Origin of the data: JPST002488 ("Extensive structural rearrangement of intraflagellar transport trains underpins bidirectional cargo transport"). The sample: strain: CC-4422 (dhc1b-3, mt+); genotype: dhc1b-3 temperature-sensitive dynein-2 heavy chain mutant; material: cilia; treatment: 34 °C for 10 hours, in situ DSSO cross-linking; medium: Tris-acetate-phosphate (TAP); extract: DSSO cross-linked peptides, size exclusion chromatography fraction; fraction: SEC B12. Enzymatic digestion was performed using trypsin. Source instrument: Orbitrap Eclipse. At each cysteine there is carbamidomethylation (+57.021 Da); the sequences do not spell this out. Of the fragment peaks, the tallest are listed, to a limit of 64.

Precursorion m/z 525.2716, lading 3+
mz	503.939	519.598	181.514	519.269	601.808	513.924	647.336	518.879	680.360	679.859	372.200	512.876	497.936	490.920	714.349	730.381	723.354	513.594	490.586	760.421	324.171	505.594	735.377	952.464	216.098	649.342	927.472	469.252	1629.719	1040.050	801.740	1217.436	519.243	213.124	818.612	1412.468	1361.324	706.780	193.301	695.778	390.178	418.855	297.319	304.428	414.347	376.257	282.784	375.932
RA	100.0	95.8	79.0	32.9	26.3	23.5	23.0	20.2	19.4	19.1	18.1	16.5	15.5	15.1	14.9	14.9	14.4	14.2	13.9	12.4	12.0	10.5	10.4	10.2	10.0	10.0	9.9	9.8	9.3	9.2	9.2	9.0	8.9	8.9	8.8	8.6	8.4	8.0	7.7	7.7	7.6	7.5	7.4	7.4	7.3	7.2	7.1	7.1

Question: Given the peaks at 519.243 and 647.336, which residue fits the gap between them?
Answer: The match is lysine (K): gap 128.093, residue mass 128.095.

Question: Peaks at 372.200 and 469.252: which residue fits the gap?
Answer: Delta = 97.052; match: proline (P) (residue mass 97.053).

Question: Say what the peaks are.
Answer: 519.243 y4; 647.336 y5 +K; 324.171 y5^2+; 760.421 y6 +I; 601.808 y10^2+; 679.859 y11^2+ +R; 730.381 y12^2+ +T; 216.098 b2 +NT; 372.200 b3 +R; 469.252 b4 +P; 927.472 b8; 714.349 b12^2+; 649.342 b6-H2O; 503.939 parent-CH4SO^3+; 519.269 parent-H2O^3+; 519.598 parent-NH3^3+; 680.360 y11^2+ M+1

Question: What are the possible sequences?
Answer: NTRPPTM[Oxidation]IKEQDK - very high

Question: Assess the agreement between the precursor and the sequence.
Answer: The mass error is 0.0 ppm, as the calculated m/z is 525.2716.

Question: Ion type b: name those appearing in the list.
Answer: b2, b3, b4, b8 and b12.